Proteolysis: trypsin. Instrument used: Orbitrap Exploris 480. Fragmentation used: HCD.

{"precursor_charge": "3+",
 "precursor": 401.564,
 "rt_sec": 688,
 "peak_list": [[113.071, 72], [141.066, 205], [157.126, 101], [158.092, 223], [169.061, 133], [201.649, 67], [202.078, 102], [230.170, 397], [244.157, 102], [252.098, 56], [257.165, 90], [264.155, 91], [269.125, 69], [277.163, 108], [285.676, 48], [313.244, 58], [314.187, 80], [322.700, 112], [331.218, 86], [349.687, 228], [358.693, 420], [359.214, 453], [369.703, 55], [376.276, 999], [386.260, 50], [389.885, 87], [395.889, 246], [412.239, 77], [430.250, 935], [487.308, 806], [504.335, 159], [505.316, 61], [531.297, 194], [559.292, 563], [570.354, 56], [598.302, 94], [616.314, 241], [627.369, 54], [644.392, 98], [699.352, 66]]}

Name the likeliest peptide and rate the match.
(+229.16)-EAEGT(-18.01)QK(+229.16) - highly likely

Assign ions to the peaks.
* 113.071 = GT(-18.01)-CO internal
* 141.066 = GT(-18.01) internal
* 230.170 = tag ion
* 244.157 = y2-NH3²⁺
* 269.125 = GT(-18.01)Q internal
* 285.676 = y3-NH3²⁺
* 314.187 = y4-NH3²⁺
* 322.700 = y4²⁺
* 331.218 = a1
* 359.214 = b1
* 376.276 = y1
* 395.889 = precursor-NH3³⁺
* 412.239 = b2-H2O
* 430.250 = b2
* 487.308 = y2-NH3
* 504.335 = y2
* 531.297 = a3
* 559.292 = b3
* 598.302 = b4-H2O
* 616.314 = b4
* 627.369 = y4-NH3
* 644.392 = y4
* 699.352 = b5

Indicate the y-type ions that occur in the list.
y1, y2 and y4.

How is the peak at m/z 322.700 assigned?
The annotation at m/z 322.700 is y4²⁺, which stands for the last 4 residues (GTQK), charge 2+.

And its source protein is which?
Phospho-sugar mutase (EG352_04050, A0AAD0YTC9, Chryseobacterium indologenes), residues 381 to 387; it is shared, with other genes numbering 1.

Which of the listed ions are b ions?
b1, b2, b3, b4 and b5.